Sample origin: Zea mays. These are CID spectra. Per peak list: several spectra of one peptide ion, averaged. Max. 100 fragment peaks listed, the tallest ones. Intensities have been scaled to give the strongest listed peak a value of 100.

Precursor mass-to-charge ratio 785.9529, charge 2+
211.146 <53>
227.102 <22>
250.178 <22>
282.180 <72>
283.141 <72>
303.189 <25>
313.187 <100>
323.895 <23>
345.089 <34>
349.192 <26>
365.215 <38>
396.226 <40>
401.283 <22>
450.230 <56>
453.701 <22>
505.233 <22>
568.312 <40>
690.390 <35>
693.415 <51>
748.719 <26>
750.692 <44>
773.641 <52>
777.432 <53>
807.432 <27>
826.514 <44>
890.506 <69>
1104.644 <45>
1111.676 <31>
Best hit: ANPLATILSAAM[Oxidation]LLR, probability 99%
Modified residues: oxidation on M12
Elemental formula: C69H123N19O20S
Monoisotopic mass: 1569.8912 Da
Order taken from the database: A1-N2, A10-M12, L13-R15
Annotated peaks:
211.146	int PL
282.180	int PLA
283.141	b3
396.226	b4
401.283	y3
450.230	b5-17
568.312	b6
690.390	y6
693.415	y13(2+)
777.432	y7
826.514	y8-64
890.506	y8
1104.644	y10
1111.676	y11-64